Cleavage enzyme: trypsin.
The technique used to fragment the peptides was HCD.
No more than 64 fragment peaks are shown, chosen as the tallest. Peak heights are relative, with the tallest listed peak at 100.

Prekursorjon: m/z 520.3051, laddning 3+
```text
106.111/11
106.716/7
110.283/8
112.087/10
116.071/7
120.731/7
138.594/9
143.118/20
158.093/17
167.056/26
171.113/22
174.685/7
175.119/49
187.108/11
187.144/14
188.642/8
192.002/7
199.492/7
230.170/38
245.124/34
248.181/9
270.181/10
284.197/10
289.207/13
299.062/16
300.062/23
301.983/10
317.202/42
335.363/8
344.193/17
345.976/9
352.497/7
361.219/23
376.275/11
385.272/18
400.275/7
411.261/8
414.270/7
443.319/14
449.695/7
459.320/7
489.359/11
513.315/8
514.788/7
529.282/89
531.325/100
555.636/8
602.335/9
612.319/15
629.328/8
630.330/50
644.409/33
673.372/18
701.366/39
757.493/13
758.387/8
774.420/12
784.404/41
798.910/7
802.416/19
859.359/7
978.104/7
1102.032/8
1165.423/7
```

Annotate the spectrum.
y5 (531.325), b3 (529.282), b4 (630.330), y1 (175.119), b1 (317.202), b6-H2O (784.404), b5 (701.366), whole tag (230.170), y2-NH3 (245.124), y6 (644.409), y3 (361.219), internal LG (171.113), internal LG-CO (143.118), b6 (802.416), a5 (673.372), y1-NH3 (158.093), y3-NH3 (344.193), b4-H2O (612.319), y7 (757.493), a1 (289.207), a6 (774.420), internal VS (187.108), R-NH3 immonium (112.087), internal GIV (270.181), internal LLG (284.197), a4 (602.335), y5-H2O (513.315)

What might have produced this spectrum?
1. [TMT6plex]-SPDTATLLGIVSR - 99%

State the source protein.
ATP-dependent 6-phosphofructokinase (Pfk, P52034), residues 714 to 726; it is shared, with other genes numbering 2.

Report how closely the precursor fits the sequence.
Taking 520.3049 as the calculated m/z, the error equals +0.4 ppm.

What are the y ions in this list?
y1, y3, y5, y6 and y7.